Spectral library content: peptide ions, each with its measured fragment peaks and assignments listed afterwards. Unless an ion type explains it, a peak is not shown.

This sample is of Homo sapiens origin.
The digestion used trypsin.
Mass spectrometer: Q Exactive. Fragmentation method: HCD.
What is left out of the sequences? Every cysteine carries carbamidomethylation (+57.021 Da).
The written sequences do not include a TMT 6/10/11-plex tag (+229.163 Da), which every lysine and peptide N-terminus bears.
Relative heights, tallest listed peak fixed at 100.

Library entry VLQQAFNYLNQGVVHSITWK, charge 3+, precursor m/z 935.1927
120.081 40 immonium F
136.076 31 immonium Y
159.092 6 immonium W
225.098 23 int(HS)
230.170 100 cleaved tag
237.135 8 int(VH)
243.108 11 int(NQ)
262.119 14 int(FN)
300.130 6 int(NQG)
301.244 18 a1
329.239 31 b1
376.276 87 y1
442.323 31 b2
491.786 14 y6-H2O²⁺
500.793 17 y6²⁺
562.354 47 y2
570.381 55 b3
663.404 82 y3
698.441 50 b4
769.480 70 b5
776.486 56 y4
863.519 93 y5
916.549 39 b6
1000.581 47 y6
1030.586 60 b7
1099.645 32 y7
1112.611 13 b18-H2O²⁺
1165.661 13 a8
1193.651 47 b8
1255.735 17 y9
1306.738 34 b9
1605.859 7 b12
Estimated confidence: very strong

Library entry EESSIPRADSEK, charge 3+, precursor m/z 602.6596
230.170 100 cleaved tag
331.218 8 a1
359.213 13 b1
376.276 40 y1
460.261 3 a2
488.255 7 b2
507.775 11 y7-NH3²⁺
514.782 7 b7²⁺
516.287 9 y7²⁺
557.275 4 b3-H2O
575.288 11 b3
592.350 34 y3
596.657 5 precursor-H2O³⁺
607.813 31 b9²⁺
634.327 7 a4
644.310 13 b4-H2O
659.863 14 y10²⁺
662.319 41 b4
707.376 12 y4
715.849 6 b11²⁺
724.382 7 y11²⁺
747.411 11 a5
757.393 3 b5-H2O
760.400 2 y5-H2O
775.404 20 b5
778.415 13 y5
1014.545 9 y7-NH3
Estimated confidence: very strong

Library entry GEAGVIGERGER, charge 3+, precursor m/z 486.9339
157.108 2 y1-H2O
158.092 6 y1-NH3
175.119 40 y1
187.071 8 int(GE)
230.170 27 cleaved tag
258.108 6 int(EAG)
259.145 10 y4²⁺
287.192 5 b1
343.172 5 y3-H2O
352.177 3 y6²⁺
361.182 20 y3
388.239 5 a2
408.720 2 y7²⁺
416.234 18 b2
459.277 2 a3
500.258 9 y4-NH3
516.299 2 a4
522.283 14 y10²⁺
544.293 100 b4
549.808 5 b9²⁺
586.803 2 y11²⁺
615.366 31 a5
629.299 6 y5-NH3
642.834 8 b11²⁺
643.360 46 b5
686.322 53 y6-NH3
703.348 2 y6
799.405 26 y7-NH3
816.430 7 y7
898.473 2 y8-NH3
955.495 6 y9-NH3
1026.533 5 y10-NH3
Estimated confidence: very strong

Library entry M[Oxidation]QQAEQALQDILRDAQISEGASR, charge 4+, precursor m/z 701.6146
158.092 13 y1-NH3
175.119 41 y1
201.087 16 int(AE)
230.170 30 cleaved tag
240.098 32 int(EQ-H2O)
244.092 15 int(QD)
245.124 19 y2-NH3
258.108 20 int(EQ)
329.145 14 int(QAE)
357.176 21 int(LQD)
390.209 78 y4
441.265 33 b2-CH4SO
519.252 25 y5
569.324 100 b3-CH4SO
606.283 69 y6
640.362 56 b4-CH4SO
651.842 23 y12²⁺
708.384 94 y13²⁺
719.367 32 y7
757.385 13 y14-NH3²⁺
765.897 71 y14²⁺
769.404 86 b5-CH4SO
820.921 23 y15-H2O²⁺
821.415 43 y15-NH3²⁺
829.926 87 y15²⁺
886.467 79 y16²⁺
897.460 38 b6-CH4SO
918.464 39 y9
921.986 60 y17²⁺
968.496 42 b7-CH4SO
977.504 37 y18-NH3²⁺
986.014 27 y18²⁺
1033.490 36 y10
1050.536 17 y19²⁺
1086.051 13 y20²⁺
Estimated confidence: strong

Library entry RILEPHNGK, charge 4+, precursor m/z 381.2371
193.639 42 b1²⁺
207.124 25 int(PH-CO)
227.103 12 int(EP)
230.170 71 cleaved tag
235.119 15 int(PH)
250.181 14 b2²⁺
306.722 25 b3²⁺
325.870 6 b6³⁺
334.190 12 y4-NH3²⁺
342.704 14 y4²⁺
362.239 3 b4-H2O²⁺
371.244 84 b4²⁺
376.276 40 y1
391.230 3 y5²⁺
419.771 100 b5²⁺
433.297 92 y2
482.328 35 b2-NH3
488.304 17 b6²⁺
530.313 33 y3-NH3
547.339 58 y3
573.834 3 b8²⁺
595.413 21 b3-NH3
612.440 10 b3
713.485 3 a4
724.455 5 b4-NH3
741.482 23 b4
Estimated confidence: very strong

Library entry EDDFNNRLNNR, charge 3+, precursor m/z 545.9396
120.081 52 immonium F
158.092 7 y1-NH3
175.119 33 y1
230.170 52 cleaved tag
272.135 11 y2-NH3
289.161 8 y2
331.218 9 a1
359.213 12 b1
386.178 11 y3-NH3
403.204 23 y3
474.240 27 b2
515.763 6 y8-NH3²⁺
516.291 24 y4
524.276 52 y8²⁺
540.267 11 precursor-NH3³⁺
560.765 12 b7²⁺
581.789 16 y9²⁺
589.266 100 b3
639.298 4 y10²⁺
655.368 10 y5-NH3
674.327 7 b9²⁺
708.339 5 a4
736.337 15 b4
769.405 10 y6-NH3
850.378 10 b5
883.448 9 y7-NH3
Estimated confidence: very strong